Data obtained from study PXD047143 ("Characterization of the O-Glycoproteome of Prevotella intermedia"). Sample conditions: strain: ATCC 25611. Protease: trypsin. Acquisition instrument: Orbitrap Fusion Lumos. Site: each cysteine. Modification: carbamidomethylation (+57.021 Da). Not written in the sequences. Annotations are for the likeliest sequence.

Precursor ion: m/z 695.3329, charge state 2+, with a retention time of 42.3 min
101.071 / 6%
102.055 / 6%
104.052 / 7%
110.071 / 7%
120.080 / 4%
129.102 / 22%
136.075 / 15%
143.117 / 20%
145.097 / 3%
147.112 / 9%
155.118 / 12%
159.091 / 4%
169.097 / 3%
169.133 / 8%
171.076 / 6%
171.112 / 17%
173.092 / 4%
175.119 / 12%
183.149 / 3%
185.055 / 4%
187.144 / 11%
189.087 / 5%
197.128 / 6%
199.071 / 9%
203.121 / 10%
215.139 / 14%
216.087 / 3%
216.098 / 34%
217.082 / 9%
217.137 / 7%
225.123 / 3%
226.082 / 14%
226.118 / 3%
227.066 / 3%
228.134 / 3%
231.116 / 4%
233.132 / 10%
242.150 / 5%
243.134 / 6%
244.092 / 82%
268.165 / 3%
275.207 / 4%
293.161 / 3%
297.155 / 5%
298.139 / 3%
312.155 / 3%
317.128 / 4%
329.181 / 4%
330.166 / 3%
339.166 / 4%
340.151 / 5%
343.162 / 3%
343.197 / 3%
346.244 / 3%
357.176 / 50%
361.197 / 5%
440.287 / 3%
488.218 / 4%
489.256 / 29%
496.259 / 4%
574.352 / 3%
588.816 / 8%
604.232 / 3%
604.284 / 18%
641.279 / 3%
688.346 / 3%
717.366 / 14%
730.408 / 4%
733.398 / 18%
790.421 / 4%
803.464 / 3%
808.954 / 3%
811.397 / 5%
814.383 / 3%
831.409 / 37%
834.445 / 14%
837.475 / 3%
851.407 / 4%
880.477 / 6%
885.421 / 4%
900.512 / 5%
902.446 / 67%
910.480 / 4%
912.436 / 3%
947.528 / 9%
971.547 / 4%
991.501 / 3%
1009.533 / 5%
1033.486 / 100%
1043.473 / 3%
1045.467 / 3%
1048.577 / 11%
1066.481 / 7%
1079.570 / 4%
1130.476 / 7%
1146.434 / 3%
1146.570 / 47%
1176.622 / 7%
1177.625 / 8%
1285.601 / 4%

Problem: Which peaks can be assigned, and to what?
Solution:
ion	m/z
y1	175.119
y2	361.197
y3	489.256
y4	604.284
y5	717.366
y6	831.409
y7	902.446
y8	1033.486
y9	1146.570
b2	244.092
b3	357.176
b4	488.218
y6-NH3	814.383
y7-NH3	885.421
b2-H2O	226.082
b2-NH3	227.066
b3-H2O	339.166
b3-NH3	340.151
a2	216.098
a3	329.181
int. EI-CO	215.139
int. EI-H2O	225.123
int. NI	228.134
int. EI	243.134
int. MAN	317.128
imm(Q)	101.071
imm(E)	102.055
imm(M)	104.052
imm(W)	159.091

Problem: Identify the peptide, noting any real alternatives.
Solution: NEIMANIDQWR
Probability correct: 99%
Next best: none
Likely interfering peptide: GGVETLTPISFNR, 2+, precursor 695.87. Ions: b4 343.162, y6 733.398, y7 834.445, y8 947.528, y9 1048.577, y10 1177.625